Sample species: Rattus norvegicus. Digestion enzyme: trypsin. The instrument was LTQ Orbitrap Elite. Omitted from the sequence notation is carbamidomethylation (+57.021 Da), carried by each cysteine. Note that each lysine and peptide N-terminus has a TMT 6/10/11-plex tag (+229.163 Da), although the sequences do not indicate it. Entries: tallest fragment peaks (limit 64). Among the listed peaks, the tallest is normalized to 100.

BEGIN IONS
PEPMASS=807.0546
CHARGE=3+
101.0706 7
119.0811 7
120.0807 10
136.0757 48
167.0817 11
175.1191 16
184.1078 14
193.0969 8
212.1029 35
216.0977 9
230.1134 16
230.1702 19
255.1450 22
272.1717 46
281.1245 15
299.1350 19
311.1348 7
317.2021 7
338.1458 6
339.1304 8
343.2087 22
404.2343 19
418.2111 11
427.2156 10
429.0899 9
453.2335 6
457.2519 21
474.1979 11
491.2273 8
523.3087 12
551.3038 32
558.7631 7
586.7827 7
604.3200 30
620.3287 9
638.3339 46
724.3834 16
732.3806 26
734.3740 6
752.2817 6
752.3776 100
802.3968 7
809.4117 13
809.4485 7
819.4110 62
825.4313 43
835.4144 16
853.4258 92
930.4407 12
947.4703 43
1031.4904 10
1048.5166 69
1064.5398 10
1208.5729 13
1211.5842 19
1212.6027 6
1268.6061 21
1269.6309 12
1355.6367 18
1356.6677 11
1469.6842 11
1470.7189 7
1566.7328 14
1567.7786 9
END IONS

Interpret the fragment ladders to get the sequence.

The precursor at m/z 807.0546 with charge 3+ has a neutral mass of 2418.142 Da.

y series from the C-terminal end, starting value H2O + H+ (19.018):
y1 175.1191: +156.1013 = R
y2 272.1717: +97.0526 = P
y3 343.2087: +71.0370 = A
y4 457.2519: +114.0432 = N
y5 604.3200: +147.0681 = F
y6 732.3806: +128.0606 = Q
y7 819.4110: +87.0304 = S
y8 947.4703: +128.0593 = Q
y9 1048.5166: +101.0463 = T
y10 1211.5842: +163.0676 = Y
y11 1268.6061: +57.0219 = G
y12 1355.6367: +87.0306 = S
y13 1469.6842: +114.0475 = N
y14 1566.7328: +97.0486 = P
The gap from the last y ion to the whole peptide (MH+) is 852.42, which corresponds to a stretch that the mass alone does not identify

From a start of one proton (1.007), the b ions read from the N-terminal end:
b1 317.2021: +316.1948 = S with the terminal +229.16
b2 404.2343: +87.0322 = S
b3 551.3038: +147.0695 = F
b4 638.3339: +87.0301 = S
b5 752.3776: +114.0437 = N
b6 853.4258: +101.0482 = T
b? 1208.5729: +355.1471 = a stretch that the mass alone does not identify

It matches SSFSNTPNSGYTQSQFNAPR, which is 2418.140 Da by calculation.

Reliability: high
Annotated peaks: imm(Q) = 101.07 | imm(F) = 120.08 | imm(Y) = 136.08 | y1+ = 175.12 | int. PN-CO = 184.11 | int. PN = 212.10 | int. NT = 216.10 | int. TQ = 230.11 | intact tag = 230.17 | y2-NH3+ = 255.15 | y2+ = 272.17 | int. PNS-H2O = 281.12 | int. PNS = 299.14 | b1+ = 317.20 | y3+ = 343.21 | b2+ = 404.23 | y4+ = 457.25 | int. QSQF = 491.23 | a3+ = 523.31 | b3+ = 551.30 | y5+ = 604.32 | b4-H2O+ = 620.33 | b4+ = 638.33 | a5+ = 724.38 | y6+ = 732.38 | b5-H2O+ = 734.37 | b5+ = 752.38 | y7+ = 819.41 | a6+ = 825.43 | b6-H2O+ = 835.41 | b6+ = 853.43 | y8-NH3+ = 930.44 | y8+ = 947.47 | y9-NH3+ = 1031.49 | y9+ = 1048.52 | b10+ = 1208.57 | y10+ = 1211.58 | y11+ = 1268.61 | y12+ = 1355.64 | y13+ = 1469.68 | y14+ = 1566.73